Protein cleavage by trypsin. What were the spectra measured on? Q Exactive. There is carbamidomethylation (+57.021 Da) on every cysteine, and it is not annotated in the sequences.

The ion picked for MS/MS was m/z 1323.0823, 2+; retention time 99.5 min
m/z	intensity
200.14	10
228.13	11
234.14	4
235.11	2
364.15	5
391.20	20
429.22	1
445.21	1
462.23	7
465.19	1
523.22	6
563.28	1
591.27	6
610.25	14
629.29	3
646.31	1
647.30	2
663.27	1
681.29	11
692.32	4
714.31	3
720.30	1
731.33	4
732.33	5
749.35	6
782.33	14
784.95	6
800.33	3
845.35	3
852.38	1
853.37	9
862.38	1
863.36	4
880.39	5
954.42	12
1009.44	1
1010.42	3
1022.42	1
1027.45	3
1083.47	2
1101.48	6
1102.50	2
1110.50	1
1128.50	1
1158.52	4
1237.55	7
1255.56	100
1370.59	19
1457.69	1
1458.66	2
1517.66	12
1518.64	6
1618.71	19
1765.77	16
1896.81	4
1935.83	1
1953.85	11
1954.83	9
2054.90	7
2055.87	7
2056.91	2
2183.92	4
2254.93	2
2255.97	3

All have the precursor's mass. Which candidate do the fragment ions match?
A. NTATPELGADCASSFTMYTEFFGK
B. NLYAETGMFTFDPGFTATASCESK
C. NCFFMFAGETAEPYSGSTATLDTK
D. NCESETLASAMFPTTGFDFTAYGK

Best fit: B
The number of matched b and y ions is 0 for A, 26 for B, 0 for C and 0 for D.

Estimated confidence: secure
Fragment assignments: a2 200.14 | b2 228.13 | y2 234.14 | int(YA) 235.11 | int(YAE) 364.15 | b3 391.20 | b4-NH3 445.21 | b4 462.23 | int(YAET) 465.19 | y4 523.22 | a5 563.28 | b5 591.27 | y5 610.25 | y6-H2O 663.27 | y6 681.29 | b6 692.32 | b7-H2O 731.33 | b7-NH3 732.33 | b7 749.35 | y7 782.33 | y8 853.37 | b8-H2O 862.38 | b8-NH3 863.36 | b8 880.39 | y9 954.42 | b9-H2O 1009.44 | b9-NH3 1010.42 | b9 1027.45 | y10-H2O 1083.47 | y10 1101.48 | b10-H2O 1110.50 | b10 1128.50 | y12-H2O 1237.55 | y12 1255.56 | y13 1370.59 | y14 1517.66 | y15 1618.71 | y16 1765.77 | y17 1896.81 | y18-H2O 1935.83 | y18 1953.85 | y19 2054.90 | y20 2183.92